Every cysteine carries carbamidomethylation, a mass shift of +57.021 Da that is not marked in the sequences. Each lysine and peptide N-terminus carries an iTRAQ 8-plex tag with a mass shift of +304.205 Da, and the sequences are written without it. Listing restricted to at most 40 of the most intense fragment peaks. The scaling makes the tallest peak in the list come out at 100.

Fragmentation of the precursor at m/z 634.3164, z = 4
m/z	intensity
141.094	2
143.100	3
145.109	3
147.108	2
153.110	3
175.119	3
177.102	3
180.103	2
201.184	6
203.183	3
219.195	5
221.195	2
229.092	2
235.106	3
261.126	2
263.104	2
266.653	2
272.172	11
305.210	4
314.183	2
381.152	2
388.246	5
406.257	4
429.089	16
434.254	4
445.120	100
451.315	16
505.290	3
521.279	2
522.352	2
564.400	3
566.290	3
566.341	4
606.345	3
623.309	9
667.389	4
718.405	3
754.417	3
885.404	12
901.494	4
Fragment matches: 451.32: y1 +K | 566.34: y2 +D | 667.39: y3 +T | 754.42: y4 +S | 901.49: y5 +F | 406.26: b1 +T | 566.29: b2 +C | 623.31: b3 +G | 885.40: b5 +FD | 229.09: internal-GGN | 521.28: internal-IIM(ox)F | 305.21: cleaved tag
Rank 1: TCGFDFGGNIIM(ox)FSTDK [0.99]
Formula: C98[13C]14H172N26[15N]2O34S2; Theoretical neutral mass: 2533.2443 Da; Precursor error: -3.1 ppm; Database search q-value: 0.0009

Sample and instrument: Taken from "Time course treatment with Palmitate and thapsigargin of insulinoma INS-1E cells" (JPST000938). The sample was sourced from Rattus rattus. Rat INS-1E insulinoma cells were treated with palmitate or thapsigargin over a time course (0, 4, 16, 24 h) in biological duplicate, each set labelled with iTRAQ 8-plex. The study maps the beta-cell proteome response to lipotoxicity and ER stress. Proteins digested, iTRAQ 8-plex labelled, pooled, fractionated by liquid chromatography (fractions each run separately), analysed by LC-MS/MS on LTQ Orbitrap Velos. Sample conditions: material: INS-1E insulinoma cells; strain: INS-1E. Enzyme: trypsin. Instrument: LTQ Orbitrap Velos, HCD.